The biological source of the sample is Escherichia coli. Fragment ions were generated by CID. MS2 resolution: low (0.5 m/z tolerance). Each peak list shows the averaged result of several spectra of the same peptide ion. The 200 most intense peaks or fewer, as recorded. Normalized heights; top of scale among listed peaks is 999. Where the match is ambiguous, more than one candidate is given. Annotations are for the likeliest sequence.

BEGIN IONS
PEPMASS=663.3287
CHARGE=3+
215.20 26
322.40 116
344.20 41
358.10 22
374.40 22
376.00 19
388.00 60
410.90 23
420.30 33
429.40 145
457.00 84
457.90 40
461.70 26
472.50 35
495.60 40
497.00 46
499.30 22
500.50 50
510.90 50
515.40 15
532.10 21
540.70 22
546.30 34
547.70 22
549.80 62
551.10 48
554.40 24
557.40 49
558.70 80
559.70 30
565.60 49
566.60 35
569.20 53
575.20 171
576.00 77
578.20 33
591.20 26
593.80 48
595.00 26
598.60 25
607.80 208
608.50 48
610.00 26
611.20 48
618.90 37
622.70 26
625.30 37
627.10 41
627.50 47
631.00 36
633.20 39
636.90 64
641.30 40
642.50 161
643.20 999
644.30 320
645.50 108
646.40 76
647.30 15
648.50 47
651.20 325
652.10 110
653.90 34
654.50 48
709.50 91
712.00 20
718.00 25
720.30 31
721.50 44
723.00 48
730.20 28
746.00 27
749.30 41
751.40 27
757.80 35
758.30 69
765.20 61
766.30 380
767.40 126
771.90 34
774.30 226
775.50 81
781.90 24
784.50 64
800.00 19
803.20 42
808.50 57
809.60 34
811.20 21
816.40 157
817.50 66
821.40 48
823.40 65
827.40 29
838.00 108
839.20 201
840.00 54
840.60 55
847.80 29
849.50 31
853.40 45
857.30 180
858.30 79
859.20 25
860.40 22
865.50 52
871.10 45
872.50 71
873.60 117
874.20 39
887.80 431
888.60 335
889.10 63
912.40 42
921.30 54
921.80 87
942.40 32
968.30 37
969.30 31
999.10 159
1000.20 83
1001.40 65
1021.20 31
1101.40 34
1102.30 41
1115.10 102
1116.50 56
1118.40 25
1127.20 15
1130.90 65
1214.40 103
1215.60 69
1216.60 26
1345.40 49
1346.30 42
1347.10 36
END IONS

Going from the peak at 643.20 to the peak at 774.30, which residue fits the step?
Observed 131.10, residue mass 131.04, matched to methionine (M).

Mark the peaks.
m/z 643.20: y6
m/z 322.40: y6(2+)
m/z 774.30: y7
m/z 873.60: y8
m/z 575.20: y10(2+)
m/z 766.30: y14(2+)
m/z 887.80: y16(2+)
m/z 457.00: b4
m/z 839.20: b8
m/z 968.30: b9
m/z 558.70: b10(2+)
m/z 1214.40: b11
m/z 607.80: b11(2+)
m/z 1345.40: b12
m/z 921.80: b17(2+)
m/z 644.30: y6 M+1
m/z 1215.60: b11 M+1
m/z 1346.30: b12 M+1

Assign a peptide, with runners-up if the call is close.
1. TIELPEGVEM(ox)VMPGDNIK - 0.99

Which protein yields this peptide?
Elongation factor Tu 2 (tufB, P0CE48), residues 341 to 358 (other genes whose proteins hold it: 1).

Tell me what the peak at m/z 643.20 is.
m/z 643.20 is identified as y6, representing the last 6 residues (PGDNIK), charge 1+.